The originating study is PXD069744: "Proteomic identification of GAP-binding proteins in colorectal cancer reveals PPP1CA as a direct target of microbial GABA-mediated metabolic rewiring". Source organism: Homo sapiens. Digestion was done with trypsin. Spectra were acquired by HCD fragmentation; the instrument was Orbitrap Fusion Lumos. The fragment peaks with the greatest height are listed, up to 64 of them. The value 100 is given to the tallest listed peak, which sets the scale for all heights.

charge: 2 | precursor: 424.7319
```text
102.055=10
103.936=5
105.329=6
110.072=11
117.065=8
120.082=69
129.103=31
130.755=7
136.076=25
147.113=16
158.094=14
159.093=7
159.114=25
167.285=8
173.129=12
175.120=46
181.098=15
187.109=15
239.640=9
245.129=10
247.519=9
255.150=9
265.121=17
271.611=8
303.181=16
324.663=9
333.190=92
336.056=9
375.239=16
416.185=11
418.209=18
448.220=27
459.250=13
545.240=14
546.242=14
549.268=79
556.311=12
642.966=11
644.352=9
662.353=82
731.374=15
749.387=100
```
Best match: VSLTDTGR (prob. 99%)
Molecular formula: C34H61N11O14
Precursor error: +10.9 ppm
Explained intensity: 53%
Backbone bonds with an ion: 6 of 7
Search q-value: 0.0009
Source protein: Type-1 angiotensin II receptor-associated protein (AGTRAP, Q6RW13)
Position in protein: 79-86
Neutral mass: 847.449 Da
Residues whose order the peaks leave open: T6-G7
What each peak is:
175.120	y1
333.190	y3
448.220	y4
549.268	y5
662.353	y6
749.387	y7
187.109	b2
158.094	y1-NH3
731.374	y7-H2O
159.114	a2